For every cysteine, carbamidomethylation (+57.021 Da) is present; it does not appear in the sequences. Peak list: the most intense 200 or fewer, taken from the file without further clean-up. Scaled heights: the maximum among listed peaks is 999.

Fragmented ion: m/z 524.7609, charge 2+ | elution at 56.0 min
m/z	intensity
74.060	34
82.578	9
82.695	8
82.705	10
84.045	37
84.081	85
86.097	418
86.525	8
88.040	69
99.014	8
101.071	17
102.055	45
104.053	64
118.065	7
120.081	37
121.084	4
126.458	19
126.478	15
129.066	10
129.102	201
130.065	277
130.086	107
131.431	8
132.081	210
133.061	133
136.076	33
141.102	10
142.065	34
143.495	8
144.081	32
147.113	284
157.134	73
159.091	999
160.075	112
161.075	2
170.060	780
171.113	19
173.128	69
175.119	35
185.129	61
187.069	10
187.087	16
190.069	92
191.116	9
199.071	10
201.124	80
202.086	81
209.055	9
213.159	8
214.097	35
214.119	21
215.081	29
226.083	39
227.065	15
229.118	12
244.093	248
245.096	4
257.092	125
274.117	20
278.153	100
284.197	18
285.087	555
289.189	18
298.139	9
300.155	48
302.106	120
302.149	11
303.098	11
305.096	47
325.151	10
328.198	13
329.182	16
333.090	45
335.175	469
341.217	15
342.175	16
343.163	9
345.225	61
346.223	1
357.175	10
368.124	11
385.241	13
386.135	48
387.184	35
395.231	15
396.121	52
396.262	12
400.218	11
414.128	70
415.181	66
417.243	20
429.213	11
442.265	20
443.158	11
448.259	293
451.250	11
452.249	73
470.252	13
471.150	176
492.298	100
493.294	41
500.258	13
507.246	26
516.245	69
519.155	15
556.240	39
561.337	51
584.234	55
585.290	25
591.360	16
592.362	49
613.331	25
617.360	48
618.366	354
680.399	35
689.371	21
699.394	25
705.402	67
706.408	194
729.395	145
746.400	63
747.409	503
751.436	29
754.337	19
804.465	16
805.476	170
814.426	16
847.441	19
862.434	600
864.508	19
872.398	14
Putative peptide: WDEGLLGMK - 0.99
Calculated mass: 1047.5059 Da
Explained intensity: 47%
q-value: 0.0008
Protein: peptidylprolyl isomerase (SMACR_04446, A0A8S8ZUN0)
Neutral mass: 1047.507 Da
Residues whose order the peaks leave open: none
Fragment annotation: immonium E-18 = 84.045, immonium K-17 = 84.081, immonium L/I = 86.097, immonium D = 88.040, immonium E = 102.055, immonium M = 104.053, y1-18 = 129.102, y1-17 = 130.086, y1 = 147.113, immonium W = 159.091, int(GL) = 171.113, a2 = 274.117, y2 = 278.153, int(GLL) = 284.197, int(EGL) = 300.155, y3 = 335.175, int(GLLG) = 341.217, int(DEGL) = 415.181, y4 = 448.259, precursor-17^2+ = 516.245, y5 = 561.337, y6 = 618.366, y7-18 = 729.395, y7 = 747.409, y8 = 862.434

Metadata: The sample was obtained from Sordaria macrospora. Experimental condition: strain: R19027 (wild type); genotype: wild type; genome: PRJNA391581; material: mycelium; time: 7 days; medium: BMM liquid medium; method: trypsin digestion, pH 8. The protease here was trypsin.